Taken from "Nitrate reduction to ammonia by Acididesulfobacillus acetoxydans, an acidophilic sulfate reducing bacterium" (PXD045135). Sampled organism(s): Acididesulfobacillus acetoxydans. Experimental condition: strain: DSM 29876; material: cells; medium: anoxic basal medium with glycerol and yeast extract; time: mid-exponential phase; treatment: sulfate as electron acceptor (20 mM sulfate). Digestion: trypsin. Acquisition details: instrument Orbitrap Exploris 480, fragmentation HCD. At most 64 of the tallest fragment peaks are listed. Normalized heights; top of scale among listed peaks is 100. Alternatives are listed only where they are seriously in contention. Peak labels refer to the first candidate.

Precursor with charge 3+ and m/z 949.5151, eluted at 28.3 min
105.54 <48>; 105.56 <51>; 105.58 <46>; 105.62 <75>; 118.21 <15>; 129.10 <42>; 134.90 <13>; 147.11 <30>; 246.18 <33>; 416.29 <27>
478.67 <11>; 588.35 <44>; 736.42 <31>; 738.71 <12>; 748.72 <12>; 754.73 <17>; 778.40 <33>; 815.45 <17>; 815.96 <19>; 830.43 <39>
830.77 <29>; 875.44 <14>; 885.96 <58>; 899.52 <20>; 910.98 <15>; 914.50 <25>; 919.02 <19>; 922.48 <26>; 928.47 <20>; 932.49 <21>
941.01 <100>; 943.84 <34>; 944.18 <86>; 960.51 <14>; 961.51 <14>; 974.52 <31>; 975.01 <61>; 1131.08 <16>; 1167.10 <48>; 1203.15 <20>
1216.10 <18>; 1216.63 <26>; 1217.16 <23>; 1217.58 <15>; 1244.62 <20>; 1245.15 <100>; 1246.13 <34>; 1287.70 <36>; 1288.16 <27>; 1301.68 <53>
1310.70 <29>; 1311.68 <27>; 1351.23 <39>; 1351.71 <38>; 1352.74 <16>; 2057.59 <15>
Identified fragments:
y1 +K: 147.11
y2 +V: 246.18
y4 +GI: 416.29
y9: 899.52
y15²⁺: 815.45
b16²⁺: 974.52
b19²⁺ +PSE: 1131.08
b21²⁺ +AV: 1216.10
b22²⁺ +G: 1244.62
y1-H2O: 129.10
precursor-NH3³⁺: 943.84
y15²⁺ iso1: 815.96
precursor-NH3³⁺ iso1: 944.18
b16²⁺ iso1: 975.01
Interpretation: NRQEAVKLYDRNALFEPSEAVGIVK
Reliability: strong, 90%
Lower-ranked matches: none found
Mods: none | Elemental formula: C126H204N36O39 | Error: +5.2 ppm | Protein match: Large ribosomal subunit protein uL1 (rplA, A0A8S0X3I8) | Location: 7-31 | Precursor neutral mass: 2845.523 Da | Order taken from the database: N1-D10, R11-E16, P17-E19, A20-V21